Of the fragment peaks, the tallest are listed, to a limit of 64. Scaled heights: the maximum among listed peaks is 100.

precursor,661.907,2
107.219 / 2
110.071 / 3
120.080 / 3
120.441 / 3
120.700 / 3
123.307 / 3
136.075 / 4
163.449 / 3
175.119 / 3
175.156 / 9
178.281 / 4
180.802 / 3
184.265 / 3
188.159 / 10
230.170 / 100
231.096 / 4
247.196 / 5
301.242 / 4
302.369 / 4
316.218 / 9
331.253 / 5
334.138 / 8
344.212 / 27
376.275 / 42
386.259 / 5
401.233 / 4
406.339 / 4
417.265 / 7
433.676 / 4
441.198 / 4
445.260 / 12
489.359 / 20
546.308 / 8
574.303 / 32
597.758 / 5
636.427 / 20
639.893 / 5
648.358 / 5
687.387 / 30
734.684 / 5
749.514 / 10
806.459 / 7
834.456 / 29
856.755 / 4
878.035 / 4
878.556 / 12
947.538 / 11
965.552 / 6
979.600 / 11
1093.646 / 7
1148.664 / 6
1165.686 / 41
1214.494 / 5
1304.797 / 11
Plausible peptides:
* [TMT6plex]-NTELFLK[TMT6plex], 99%
Modified residues: a TMT 6/10/11-plex tag on the N-terminus and a TMT 6/10/11-plex tag on K7
Calculated monoisotopic mass: 1321.8011 Da
Protein: Dystonin (Dst, Q91ZU6)
Organism: Mus musculus
Neutral mass: 1321.799 Da
Residues whose order the peaks leave open: none
Matched peaks: 230.17 [tag ion]; 376.28 [y1]; 574.30 [b3]; 687.39 [b4]; 834.46 [b5]; 344.21 [b1]; 636.43 [y3]; 489.36 [y2]; 878.56 [y5]; 445.26 [b2]; 947.54 [b6]; 979.60 [y6]; 749.51 [y4]; 316.22 [a1]; 546.31 [a3]; 806.46 [a5]; 417.27 [a2]; 231.10 [TE internal]; 120.08 [immonium F]

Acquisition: The sample analysed here came from Mus musculus. The sample: strain: C57BL/6J; genotype: wild type. The protein sample was treated with trypsin for digestion. Note that the instrument was Orbitrap Fusion Lumos.